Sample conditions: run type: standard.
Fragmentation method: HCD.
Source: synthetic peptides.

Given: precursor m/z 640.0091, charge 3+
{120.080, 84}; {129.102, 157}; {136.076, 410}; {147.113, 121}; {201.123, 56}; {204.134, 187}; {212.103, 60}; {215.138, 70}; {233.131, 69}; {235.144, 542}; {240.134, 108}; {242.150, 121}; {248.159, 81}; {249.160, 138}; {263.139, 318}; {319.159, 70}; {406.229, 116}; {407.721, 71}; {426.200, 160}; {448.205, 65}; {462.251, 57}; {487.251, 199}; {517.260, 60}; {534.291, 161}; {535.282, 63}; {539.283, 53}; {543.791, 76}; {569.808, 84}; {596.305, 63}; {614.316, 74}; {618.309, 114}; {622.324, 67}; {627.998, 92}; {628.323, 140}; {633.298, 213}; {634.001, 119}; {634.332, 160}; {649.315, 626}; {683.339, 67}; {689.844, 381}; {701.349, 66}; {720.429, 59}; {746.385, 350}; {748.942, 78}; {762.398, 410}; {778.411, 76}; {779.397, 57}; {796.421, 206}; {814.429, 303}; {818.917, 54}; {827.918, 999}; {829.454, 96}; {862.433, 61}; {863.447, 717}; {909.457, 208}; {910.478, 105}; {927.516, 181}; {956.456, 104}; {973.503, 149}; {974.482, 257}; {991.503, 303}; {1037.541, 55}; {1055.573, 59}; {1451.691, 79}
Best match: EKQVESLLQTLDQSATK (99%)
Molecular formula: C81H140N22O31
Mass error: -0.0 ppm
Cleavages seen: 11 of 16
Observed mass: 1917.005 Da
Labelled peaks: 147.113 [y1 +K], 248.159 [y2 +T], 406.229 [y4 +SA], 534.291 [y5 +Q], 649.315 [y6 +D], 762.398 [y7 +L], 863.447 [y8 +T], 991.503 [y9 +Q], 614.316 [b5], 701.349 [b6 +S], 814.429 [b7 +L], 407.721 [b7(2+)], 927.516 [b8 +L], 1055.573 [b9 +Q], 129.102 [y1-18], 517.260 [y5-17], 973.503 [y9-18], 974.482 [y9-17], 487.251 [y9-18(2+)], 543.791 [y10-18(2+)], 240.134 [b2-18], 596.305 [b5-18], 683.339 [b6-18], 796.421 [b7-18], 910.478 [b8-17], 569.808 [b10-18(2+)], 634.001 [prec-18(3+)], 634.332 [prec-17(3+)], 201.123 [int(SL)], 215.138 [int(TL)], 242.150 [int(LQ)]